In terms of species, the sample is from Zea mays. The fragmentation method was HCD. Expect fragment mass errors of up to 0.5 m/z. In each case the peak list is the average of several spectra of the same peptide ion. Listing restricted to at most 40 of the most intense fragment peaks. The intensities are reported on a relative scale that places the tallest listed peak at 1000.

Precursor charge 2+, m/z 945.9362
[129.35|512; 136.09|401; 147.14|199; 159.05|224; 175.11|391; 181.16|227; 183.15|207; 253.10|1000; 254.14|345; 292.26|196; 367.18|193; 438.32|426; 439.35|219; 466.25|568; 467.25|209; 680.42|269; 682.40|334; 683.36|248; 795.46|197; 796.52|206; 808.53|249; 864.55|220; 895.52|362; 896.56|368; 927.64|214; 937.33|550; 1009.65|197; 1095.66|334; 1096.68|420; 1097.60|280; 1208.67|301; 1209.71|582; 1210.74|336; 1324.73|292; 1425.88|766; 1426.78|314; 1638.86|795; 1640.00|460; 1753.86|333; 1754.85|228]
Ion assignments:
253.10,b2
1638.86,y15
1425.88,y12
1209.71,y10
466.25,b5
937.33,precursor-H2O^2
1640.00,y15 13C
438.32,a5
1096.68,y9
175.11,y1
896.56,y7
1210.74,y10 13C
682.40,b7
1753.86,y16
1426.78,y12 13C
1324.73,y11
1097.60,y9 13C
680.42,y5
808.53,b15^2
1754.85,y16 13C
159.05,imm(W)
864.55,b9-H2O
467.25,b5 13C
1009.65,y8
795.46,b8
292.26,b3-H2O
367.18,b4
Assignment: HDGGVTDLSISQ[+0.9840]WMSTR
Posterior probability: 99%
Lower-ranked matches: none
Modified residues: deamidation on Q12
Theoretical neutral mass: 1889.8578 Da
Bond coverage: 12 of 16
Order not shown by the fragments: S11-Q12, W13-S15